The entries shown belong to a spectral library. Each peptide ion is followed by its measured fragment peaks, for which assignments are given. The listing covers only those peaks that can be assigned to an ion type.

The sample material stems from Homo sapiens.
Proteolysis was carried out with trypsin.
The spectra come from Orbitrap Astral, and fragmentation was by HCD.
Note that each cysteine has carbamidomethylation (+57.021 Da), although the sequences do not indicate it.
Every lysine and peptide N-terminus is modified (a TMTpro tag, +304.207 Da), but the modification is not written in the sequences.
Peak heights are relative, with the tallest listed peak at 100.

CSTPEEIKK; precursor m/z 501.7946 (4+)
[
199.108 = 26 = internal TP
227.102 = 34 = internal PE
305.212 = 32 = tag ion
356.145 = 32 = internal PEE
437.253 = 12 = a1
442.312 = 63 = y2^2
451.320 = 67 = y1
465.244 = 51 = b1
498.853 = 36 = y3^2
524.284 = 11 = a2
534.270 = 19 = b2-H2O
552.278 = 35 = b2
554.371 = 10 = y4-H2O^2
563.374 = 51 = y4^2
618.896 = 8 = y5-H2O^2
625.331 = 28 = a3
627.901 = 35 = y5^2
635.314 = 22 = b3-H2O
653.324 = 93 = b3
676.424 = 100 = y6^2
879.423 = 8 = b5
1008.465 = 9 = b6
]
Estimated probability: 99%

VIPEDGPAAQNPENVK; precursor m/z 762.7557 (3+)
[
169.098 = 13 = internal PA
199.109 = 5 = internal PE-CO
200.102 = 8 = internal AQ
226.118 = 6 = internal GPA
227.102 = 10 = internal PE
302.098 = 4 = internal EDG
305.214 = 13 = tag ion
323.135 = 4 = internal NPE-H2O
341.144 = 12 = internal NPE
342.131 = 10 = internal PED
376.289 = 6 = a1
404.282 = 41 = b1
445.770 = 8 = y5^2
451.320 = 49 = y1
489.375 = 5 = a2
517.365 = 100 = b2
550.391 = 9 = y2
567.236 = 5 = internal PEDGPA
664.430 = 15 = y3
743.459 = 6 = b4
775.460 = 5 = y4-H2O
793.467 = 5 = y4
858.492 = 16 = b5
890.527 = 48 = y5
897.497 = 5 = b6-H2O
915.508 = 48 = b6
1004.577 = 6 = y6
1065.600 = 4 = b8-H2O
1083.600 = 13 = b8
1154.632 = 5 = b9
]
Estimated probability: 99%